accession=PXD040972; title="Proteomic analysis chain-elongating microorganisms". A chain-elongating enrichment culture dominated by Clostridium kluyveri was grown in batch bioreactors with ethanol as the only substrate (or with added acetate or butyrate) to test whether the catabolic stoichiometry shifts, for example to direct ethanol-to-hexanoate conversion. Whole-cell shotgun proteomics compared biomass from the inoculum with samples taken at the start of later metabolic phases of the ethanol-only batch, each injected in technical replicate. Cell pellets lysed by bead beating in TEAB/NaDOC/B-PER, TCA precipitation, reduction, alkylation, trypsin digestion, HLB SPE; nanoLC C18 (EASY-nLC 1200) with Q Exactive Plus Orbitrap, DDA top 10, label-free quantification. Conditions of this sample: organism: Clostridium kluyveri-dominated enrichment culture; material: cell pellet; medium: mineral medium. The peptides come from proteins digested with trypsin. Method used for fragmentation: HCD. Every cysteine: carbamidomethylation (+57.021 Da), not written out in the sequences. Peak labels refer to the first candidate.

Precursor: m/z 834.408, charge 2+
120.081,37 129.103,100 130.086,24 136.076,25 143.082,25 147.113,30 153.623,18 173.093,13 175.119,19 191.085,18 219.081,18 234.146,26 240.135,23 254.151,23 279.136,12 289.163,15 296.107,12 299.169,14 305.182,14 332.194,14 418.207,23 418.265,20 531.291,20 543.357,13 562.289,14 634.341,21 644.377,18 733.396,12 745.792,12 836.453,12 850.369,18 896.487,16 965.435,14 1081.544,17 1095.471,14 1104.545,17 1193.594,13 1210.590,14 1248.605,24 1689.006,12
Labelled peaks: 147.113: y1 | 234.146: y2 | 305.182: y3 | 418.265: y4 | 634.341: y6 | 733.396: y7 | 896.487: y8 | 1081.544: y10 | 1210.590: y11 | 129.103: y1-H2O | 130.086: y1-NH3 | 173.093: a2 | 136.076: Y immonium
Match: EAEKEANYVSELASK
Estimated probability: 0.99
Modifications: none; Calculated mass: 1666.8050 Da; Explained intensity: 41%; Cleavages seen: 9 of 14; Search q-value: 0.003; Observed mass: 1666.801 Da; Residues whose order the peaks leave open: E1-K4, A6-N7, S10-E11